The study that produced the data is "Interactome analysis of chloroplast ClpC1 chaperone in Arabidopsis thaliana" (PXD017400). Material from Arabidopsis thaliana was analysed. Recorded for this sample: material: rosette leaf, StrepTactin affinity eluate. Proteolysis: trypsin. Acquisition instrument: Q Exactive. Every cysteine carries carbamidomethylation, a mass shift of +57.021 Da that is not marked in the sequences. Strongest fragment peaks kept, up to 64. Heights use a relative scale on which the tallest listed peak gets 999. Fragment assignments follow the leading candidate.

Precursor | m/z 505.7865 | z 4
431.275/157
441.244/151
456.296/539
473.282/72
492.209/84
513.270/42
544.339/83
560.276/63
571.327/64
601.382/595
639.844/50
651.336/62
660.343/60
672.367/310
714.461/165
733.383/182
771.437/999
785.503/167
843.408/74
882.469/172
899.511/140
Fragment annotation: {"431.275": "y4", "601.382": "y6", "714.461": "y7", "785.503": "y8"}
Call: VLVDKTSGASYNALGLAGRK
Certainty: very likely, 90%
Runners-up: none
Mods: none
Molecular formula: C88H150N26O28
Calculated monoisotopic mass: 2019.1113 Da
Precursor error: +2.8 ppm
Matched intensity: 26%
Bonds covered: 4 of 19
Order taken from the database: V1-N12, G15-L16, A17-K20